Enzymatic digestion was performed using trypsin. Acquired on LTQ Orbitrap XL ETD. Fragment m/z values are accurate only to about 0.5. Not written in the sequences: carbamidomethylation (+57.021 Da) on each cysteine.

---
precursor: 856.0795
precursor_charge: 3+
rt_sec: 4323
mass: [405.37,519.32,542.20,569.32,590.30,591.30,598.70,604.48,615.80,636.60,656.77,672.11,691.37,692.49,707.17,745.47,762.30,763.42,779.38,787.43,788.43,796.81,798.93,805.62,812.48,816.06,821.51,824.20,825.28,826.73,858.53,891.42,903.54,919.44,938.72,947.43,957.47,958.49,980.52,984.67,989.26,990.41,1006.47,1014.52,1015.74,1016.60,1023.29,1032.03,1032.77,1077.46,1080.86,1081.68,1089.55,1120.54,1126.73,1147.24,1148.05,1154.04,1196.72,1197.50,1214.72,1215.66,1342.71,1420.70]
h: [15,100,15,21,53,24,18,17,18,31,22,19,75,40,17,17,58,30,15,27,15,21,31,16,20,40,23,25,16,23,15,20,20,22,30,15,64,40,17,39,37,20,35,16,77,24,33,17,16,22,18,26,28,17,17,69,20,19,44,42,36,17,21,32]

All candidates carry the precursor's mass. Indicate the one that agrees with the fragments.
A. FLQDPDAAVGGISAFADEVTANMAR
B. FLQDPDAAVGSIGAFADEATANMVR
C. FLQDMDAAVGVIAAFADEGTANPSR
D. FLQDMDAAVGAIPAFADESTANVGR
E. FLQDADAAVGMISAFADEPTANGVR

Choose B, FLQDPDAAVGSIGAFADEATANMVR. In terms of matched b and y ions, the counts are 13 for A, 17 for B, 5 for C, 4 for D and 5 for E.

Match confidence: 99%
Peak assignments: 405.37 -> y(3); 519.32 -> y(4); 590.30 -> y(5); 691.37 -> y(6); 762.30 -> y(7); 891.42 -> y(8); 1006.47 -> y(9); 1077.46 -> y(10); 805.62 -> y(16)^2; 1032.03 -> y(21)^2; 1089.55 -> y(22)^2; 787.43 -> b(7); 858.53 -> b(8); 957.47 -> b(9); 1014.52 -> b(10); 1214.72 -> b(12); 636.60 -> b(13)^2; 1342.71 -> b(14); 672.11 -> b(14)^2; 938.72 -> b(19)^2; 989.26 -> b(20)^2; 1081.68 -> b(22)^2; 1147.24 -> b(23)^2; 1196.72 -> b(24)^2; 1015.74 -> b(21)-H2O^2; 745.47 -> b(15)^2 or y(7)-NH3; 591.30 -> y(5) isotope; 692.49 -> y(6) isotope; 763.42 -> y(7) isotope; 788.43 -> b(7) isotope; 958.49 -> b(9) isotope; 1215.66 -> b(12) isotope